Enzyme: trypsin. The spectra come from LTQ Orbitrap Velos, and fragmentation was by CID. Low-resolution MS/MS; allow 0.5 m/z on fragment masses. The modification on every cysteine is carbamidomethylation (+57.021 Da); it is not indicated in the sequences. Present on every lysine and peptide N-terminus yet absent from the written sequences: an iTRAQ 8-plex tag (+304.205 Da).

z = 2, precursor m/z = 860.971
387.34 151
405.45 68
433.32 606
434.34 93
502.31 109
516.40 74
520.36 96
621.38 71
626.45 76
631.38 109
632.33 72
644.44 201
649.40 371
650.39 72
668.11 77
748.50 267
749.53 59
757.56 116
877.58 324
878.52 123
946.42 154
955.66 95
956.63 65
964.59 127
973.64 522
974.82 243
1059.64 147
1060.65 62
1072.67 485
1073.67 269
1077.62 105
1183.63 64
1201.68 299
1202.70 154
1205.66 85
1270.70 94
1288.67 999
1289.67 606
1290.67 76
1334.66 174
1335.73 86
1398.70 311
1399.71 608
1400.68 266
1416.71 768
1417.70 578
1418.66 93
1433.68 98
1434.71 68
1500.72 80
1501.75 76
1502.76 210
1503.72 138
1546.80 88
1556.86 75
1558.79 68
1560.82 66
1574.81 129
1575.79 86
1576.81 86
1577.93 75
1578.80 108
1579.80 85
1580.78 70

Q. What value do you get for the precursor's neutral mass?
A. That works out to 1719.927 Da: (m/z − 1.00728) × 2.

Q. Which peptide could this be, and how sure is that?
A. QSEVESIQEVLR
ID confidence: high, 99%

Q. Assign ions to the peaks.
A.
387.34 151 y3
405.45 68 a1
433.32 606 b1
434.34 93 b1 13C
502.31 109 b2-H2O
516.40 74 y4
520.36 96 b2
621.38 71 a3
626.45 76 y5-H2O
631.38 109 b3-H2O
632.33 72 ?
644.44 201 y5
649.40 371 b3
650.39 72 b3 13C
668.11 77 ?
748.50 267 b4
749.53 59 b4 13C
757.56 116 y6
877.58 324 b5
878.52 123 b5 13C
946.42 154 ?
955.66 95 y8-H2O
956.63 65 ?
964.59 127 b6
973.64 522 y8
974.82 243 y8 13C
1059.64 147 b7-H2O
1060.65 62 ?
1072.67 485 y9
1073.67 269 y9 13C
1077.62 105 b7
1183.63 64 y10-H2O
1201.68 299 y10
1202.70 154 y10 13C
1205.66 85 b8
1270.70 94 y11-H2O
1288.67 999 y11
1289.67 606 y11 13C
1290.67 76 ?
1334.66 174 b9
1335.73 86 b9 13C
1398.70 311 ?
1399.71 608 ?
1400.68 266 ?
1416.71 768 ?
1417.70 578 ?
1418.66 93 ?
1433.68 98 b10
1434.71 68 b10 13C
1500.72 80 ?
1501.75 76 ?
1502.76 210 ?
1503.72 138 ?
1546.80 88 b11
1556.86 75 ?
1558.79 68 ?
1560.82 66 ?
1574.81 129 ?
1575.79 86 ?
1576.81 86 ?
1577.93 75 ?
1578.80 108 ?
1579.80 85 ?
1580.78 70 ?